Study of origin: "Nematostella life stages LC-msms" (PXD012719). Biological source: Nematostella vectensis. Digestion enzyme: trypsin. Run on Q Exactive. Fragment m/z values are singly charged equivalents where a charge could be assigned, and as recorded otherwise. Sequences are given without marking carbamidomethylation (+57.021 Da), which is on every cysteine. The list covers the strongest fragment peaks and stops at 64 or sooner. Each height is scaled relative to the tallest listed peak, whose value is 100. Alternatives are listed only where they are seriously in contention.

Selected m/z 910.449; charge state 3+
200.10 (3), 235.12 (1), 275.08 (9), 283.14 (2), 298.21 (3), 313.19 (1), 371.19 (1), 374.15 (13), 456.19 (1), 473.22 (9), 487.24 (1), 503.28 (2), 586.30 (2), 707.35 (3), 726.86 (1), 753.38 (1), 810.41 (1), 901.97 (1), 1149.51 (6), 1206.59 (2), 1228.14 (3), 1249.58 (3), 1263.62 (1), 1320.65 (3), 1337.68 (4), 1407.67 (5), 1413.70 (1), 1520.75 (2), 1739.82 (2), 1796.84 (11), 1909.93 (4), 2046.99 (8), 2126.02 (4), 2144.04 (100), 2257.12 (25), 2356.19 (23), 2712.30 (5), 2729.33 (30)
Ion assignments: 1337.68 [y12+]; 726.86 [y13++]; 1739.82 [y16+]; 1796.84 [y17+]; 1909.93 [y18+]; 2046.99 [y19+]; 2144.04 [y20+]; 2257.12 [y21+]; 2356.19 [y22+]; 1228.14 [y23++]; 275.08 [b2+]; 374.15 [b3+]; 473.22 [b4+]; 586.30 [b5+]; 1320.65 [y12-NH3+]; 2126.02 [y20-H2O+]; 456.19 [b4-NH3+]; 2729.33 [precursor+]; 235.12 [internal-PH]
Peptide matches:
  NCVVLPHIGSAEDATRTEMATLTSR [90%]
Mods: only the fixed ones
Calculated monoisotopic mass: 2728.3272 Da
Intensity explained: 85%
Bond coverage: 10 of 24
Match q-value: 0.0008
Taxon: Nematostella vectensis
Precursor neutral mass: 2728.325 Da
Residues whose order the peaks leave open: N1-C2, S10-E12, A14-R25